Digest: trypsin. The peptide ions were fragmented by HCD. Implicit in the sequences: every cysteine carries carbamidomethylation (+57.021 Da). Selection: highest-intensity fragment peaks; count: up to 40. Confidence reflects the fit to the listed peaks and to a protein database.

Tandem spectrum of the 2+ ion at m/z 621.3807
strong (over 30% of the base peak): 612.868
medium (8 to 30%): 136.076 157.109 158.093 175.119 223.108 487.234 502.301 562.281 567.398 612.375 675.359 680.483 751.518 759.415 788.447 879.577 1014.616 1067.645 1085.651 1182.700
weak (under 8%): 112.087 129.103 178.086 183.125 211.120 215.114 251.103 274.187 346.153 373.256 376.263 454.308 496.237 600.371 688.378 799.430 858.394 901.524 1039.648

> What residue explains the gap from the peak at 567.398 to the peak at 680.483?
Spacing 113.085 -> leucine or isoleucine (L/I), residue mass 113.084.

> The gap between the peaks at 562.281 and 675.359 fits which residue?
Subtraction gives 113.078, which matches the residue mass of leucine or isoleucine (L/I) (113.084).

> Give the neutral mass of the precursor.
1240.747 Da; that is (m/z − 1.00728) times 2.

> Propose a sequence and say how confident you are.
RALILLAQMGR, probability 99%

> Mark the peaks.
175.119 -> y1, 562.281 -> y5, 675.359 -> y6, 788.447 -> y7, 901.524 -> y8, 1014.616 -> y9, 1085.651 -> y10, 454.308 -> b4, 567.398 -> b5, 680.483 -> b6, 751.518 -> b7, 376.263 -> b7^2+, 879.577 -> b8, 1067.645 -> b10, 157.109 -> y1-18, 158.093 -> y1-17, 215.114 -> y2-17, 346.153 -> y3-17, 211.120 -> b2-17, 1039.648 -> a10, 612.375 -> precursor-18^2+, 612.868 -> precursor-17^2+, 112.087 -> Imm-R-17

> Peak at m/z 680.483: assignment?
Assignment for m/z 680.483: b6, i.e. the first 6 residues (RALILL), charge 1+.

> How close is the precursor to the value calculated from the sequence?
The m/z calculates to 621.3792, so the error is +2.5 ppm.

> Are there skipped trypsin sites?
Missed sites: 1, after R1.